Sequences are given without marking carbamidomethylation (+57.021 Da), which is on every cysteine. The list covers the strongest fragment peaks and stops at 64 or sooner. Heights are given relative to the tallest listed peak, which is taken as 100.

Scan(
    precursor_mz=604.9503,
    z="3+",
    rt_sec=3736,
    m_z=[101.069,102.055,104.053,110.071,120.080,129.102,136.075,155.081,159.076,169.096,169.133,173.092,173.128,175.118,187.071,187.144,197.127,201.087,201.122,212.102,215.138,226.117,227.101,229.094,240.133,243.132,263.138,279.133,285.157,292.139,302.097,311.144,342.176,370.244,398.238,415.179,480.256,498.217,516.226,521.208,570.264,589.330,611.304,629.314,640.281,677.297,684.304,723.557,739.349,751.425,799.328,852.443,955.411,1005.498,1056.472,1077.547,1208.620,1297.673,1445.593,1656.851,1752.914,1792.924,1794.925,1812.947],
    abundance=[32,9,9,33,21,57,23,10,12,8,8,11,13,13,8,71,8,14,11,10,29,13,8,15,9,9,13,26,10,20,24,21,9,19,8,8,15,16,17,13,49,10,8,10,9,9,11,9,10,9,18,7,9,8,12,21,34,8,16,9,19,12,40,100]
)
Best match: TLDDAIQTGVDNPGHPY
P(correct): 0.99
Monoisotopic mass: 1811.8326 Da; Precursor error: -1.9 ppm; Intensity explained: 39%; Backbone bonds with an ion: 9 of 16; Source protein: Creatine kinase B-type (Ckb, Q04447); Residues: 52-68; Precursor neutral mass: 1811.829 Da; Residues whose order the peaks leave open: T1-L2, D3-A5, G9-V10, P13-H15, P16-Y17
Peak annotations:
187.14 a(2)
570.26 y(5)
110.07 immonium H
101.07 immonium Q
215.14 b(2)
279.13 y(2)
302.10 internal-DDA
136.08 immonium Y
292.14 internal-PGH
799.33 y(7)
516.23 b(5)
498.22 b(5)-H2O
1056.47 y(10)
684.30 y(6)
739.35 b(7)-H2O
629.31 b(6)
955.41 y(9)
415.18 internal-LDDA
197.13 b(2)-H2O
611.30 b(6)-H2O

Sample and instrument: The analysed material came from Mus musculus. Protease digestion: not performed. Instrument of acquisition: Q Exactive.